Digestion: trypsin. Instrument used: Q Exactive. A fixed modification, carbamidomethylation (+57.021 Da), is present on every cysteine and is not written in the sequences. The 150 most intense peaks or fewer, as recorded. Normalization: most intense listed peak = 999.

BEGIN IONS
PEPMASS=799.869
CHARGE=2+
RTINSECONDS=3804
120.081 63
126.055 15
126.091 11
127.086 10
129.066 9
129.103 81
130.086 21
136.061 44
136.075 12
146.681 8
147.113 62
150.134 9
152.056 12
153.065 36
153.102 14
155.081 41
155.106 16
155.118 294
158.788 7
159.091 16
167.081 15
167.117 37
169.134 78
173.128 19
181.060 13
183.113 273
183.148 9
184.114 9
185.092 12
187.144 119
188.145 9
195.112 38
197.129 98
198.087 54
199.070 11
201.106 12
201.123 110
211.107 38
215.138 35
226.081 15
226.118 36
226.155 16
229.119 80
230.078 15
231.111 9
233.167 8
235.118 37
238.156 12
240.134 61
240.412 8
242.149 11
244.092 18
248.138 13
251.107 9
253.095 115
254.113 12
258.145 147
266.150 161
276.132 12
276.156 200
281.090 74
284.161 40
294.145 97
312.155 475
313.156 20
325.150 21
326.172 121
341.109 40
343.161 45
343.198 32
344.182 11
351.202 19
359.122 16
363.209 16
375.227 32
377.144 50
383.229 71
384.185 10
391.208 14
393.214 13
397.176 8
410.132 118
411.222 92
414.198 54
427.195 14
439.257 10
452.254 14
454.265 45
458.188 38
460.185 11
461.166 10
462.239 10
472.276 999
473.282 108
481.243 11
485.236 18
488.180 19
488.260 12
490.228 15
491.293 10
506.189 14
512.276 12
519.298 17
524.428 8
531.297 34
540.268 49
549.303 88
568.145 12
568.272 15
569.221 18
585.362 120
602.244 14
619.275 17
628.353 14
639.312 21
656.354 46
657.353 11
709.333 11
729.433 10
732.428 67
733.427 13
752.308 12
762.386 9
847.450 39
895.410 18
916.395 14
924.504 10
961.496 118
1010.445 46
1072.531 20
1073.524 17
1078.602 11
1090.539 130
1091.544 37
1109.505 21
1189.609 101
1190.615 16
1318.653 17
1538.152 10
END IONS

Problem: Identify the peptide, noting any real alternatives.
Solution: S[+79.9663]IEVENDFLPVEK (confidence 0.99)

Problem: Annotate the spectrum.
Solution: 472.28: y4, 312.16: b3-H3PO4, 183.11: b2-H3PO4, 276.16: y2, 258.15: y2-H2O, 1090.54: y9, 326.17: internal-PVE, 585.36: y5, 961.50: y8, 410.13: b3, 253.10: a2, 201.12: internal-EV-CO, 473.28: y4 M+1, 1189.61: y10, 197.13: internal-PV, 411.22: b4-H3PO4, 129.10: y1-H2O, 229.12: internal-EV, 169.13: internal-PV-CO, 281.09: b2, 732.43: y6, 120.08: imm(F), 147.11: y1, 377.14: internal-NDF, 540.27: b5-H3PO4, 343.16: internal-VEN, 454.27: y4-H2O, 341.11: internal-END-H2O, 847.45: y7, 458.19: internal-VEND, 211.11: internal-EV-H2O, 1091.54: y9 M+1, 375.23: y3, 325.15: internal-VEN-H2O, 130.09: y1-NH3, 313.16: b3-H3PO4 M+1, 1072.53: y9-H2O, 244.09: internal-EN, 1318.65: y11, 1190.62: y10 M+1, 359.12: internal-END, 230.08: internal-ND, 226.08: internal-EN-H2O, 490.23: internal-NDFL, 506.19: internal-ENDF, 916.40: b8-H3PO4, 733.43: y6 M+1, 439.26: internal-LPVE, 184.11: b2-H3PO4 M+1